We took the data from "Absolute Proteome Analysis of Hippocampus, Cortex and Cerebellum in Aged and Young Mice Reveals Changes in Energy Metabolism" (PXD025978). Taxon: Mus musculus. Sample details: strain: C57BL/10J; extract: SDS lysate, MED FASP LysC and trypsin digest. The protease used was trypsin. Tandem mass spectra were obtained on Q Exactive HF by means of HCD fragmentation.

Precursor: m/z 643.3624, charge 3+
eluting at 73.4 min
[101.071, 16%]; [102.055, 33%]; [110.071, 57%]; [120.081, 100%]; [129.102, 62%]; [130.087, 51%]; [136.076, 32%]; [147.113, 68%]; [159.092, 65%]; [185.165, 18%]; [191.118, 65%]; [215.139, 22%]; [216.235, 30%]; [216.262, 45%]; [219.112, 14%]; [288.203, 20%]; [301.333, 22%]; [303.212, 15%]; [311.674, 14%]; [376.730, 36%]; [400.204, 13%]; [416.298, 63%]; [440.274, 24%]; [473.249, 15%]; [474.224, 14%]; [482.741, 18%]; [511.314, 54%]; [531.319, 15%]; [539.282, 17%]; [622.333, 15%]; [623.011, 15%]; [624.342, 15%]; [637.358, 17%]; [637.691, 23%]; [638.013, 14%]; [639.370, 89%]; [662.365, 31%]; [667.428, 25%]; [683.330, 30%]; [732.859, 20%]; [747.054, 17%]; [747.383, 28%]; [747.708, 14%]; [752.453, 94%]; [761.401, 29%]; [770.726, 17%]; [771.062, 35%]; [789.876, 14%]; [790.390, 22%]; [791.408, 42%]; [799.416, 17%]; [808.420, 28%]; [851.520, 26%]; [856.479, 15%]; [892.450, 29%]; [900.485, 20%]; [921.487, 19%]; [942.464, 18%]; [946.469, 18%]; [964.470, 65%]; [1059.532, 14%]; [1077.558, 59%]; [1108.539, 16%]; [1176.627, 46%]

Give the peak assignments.
y(1) +K 147.113, y(2) +R 303.212, y(3) +H 440.274, y(4) +A 511.314, y(5) +Q 639.370, y(6) +L 752.453, y(6) 2+ 376.730, y(7) +V 851.520, b(8) 964.470, b(8) 2+ 482.741, b(9) +L 1077.558, b(9) 2+ 539.282, b(10) +V 1176.627, y(1)-H2O 129.102, y(1)-NH3 130.087, y(5)-NH3 2+ 311.674, b(8)-H2O 946.469, b(8)-NH3 2+ 474.224, a(1) 102.055, precursor-H2O 3+ 637.358, precursor-NH3 3+ 637.691, internal LT 215.139, imm. Q 101.071, imm. H 110.071, imm. F 120.081

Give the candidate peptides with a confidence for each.
ESFTRLTELVLQAHRK
How sure: 99%